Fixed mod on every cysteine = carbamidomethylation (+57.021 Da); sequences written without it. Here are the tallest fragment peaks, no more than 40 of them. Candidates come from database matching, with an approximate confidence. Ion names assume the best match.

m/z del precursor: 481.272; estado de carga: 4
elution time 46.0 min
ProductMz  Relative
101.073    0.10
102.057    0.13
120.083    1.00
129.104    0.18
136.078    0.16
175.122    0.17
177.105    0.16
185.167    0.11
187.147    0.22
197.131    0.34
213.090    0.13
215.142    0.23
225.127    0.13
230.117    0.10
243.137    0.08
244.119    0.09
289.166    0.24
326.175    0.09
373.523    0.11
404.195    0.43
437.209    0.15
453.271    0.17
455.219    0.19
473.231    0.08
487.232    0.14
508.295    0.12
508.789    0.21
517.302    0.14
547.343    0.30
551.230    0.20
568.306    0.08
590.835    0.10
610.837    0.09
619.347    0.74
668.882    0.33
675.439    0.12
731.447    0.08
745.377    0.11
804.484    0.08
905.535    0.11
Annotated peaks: [(175.122, "y1+"), (547.343, "y4+"), (675.439, "y5+"), (804.484, "y6+"), (905.535, "y7+"), (453.271, "y7++"), (517.302, "y8++"), (590.835, "y9++"), (619.347, "y10++"), (668.882, "y11++"), (243.137, "b2+"), (473.231, "b4+"), (508.295, "y8-H2O++"), (508.789, "y8-NH3++"), (610.837, "y10-NH3++"), (225.127, "b2-H2O+"), (455.219, "b4-H2O+"), (568.306, "b5-H2O+"), (102.057, "a1+"), (215.142, "a2+"), (230.117, "int(QT)"), (101.073, "imm Q"), (120.083, "imm F")]
Call: ELETIVGFQTEKPFKR
Reliability: high
Formula: C88H140N22O26 | Monoisotopic mass: 1921.0309 Da | Matched intensity: 62% | Backbone bonds with an ion: 11 of 15 | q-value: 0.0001 | Observed mass: 1921.059 Da

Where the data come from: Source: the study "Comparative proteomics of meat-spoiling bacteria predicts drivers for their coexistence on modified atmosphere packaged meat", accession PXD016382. Conditions of this sample: material: bacterial cells; medium: meat simulation medium; time: exponential growth phase. Protease used: trypsin. Instrument: Q Exactive HF-X (fragmentation by HCD).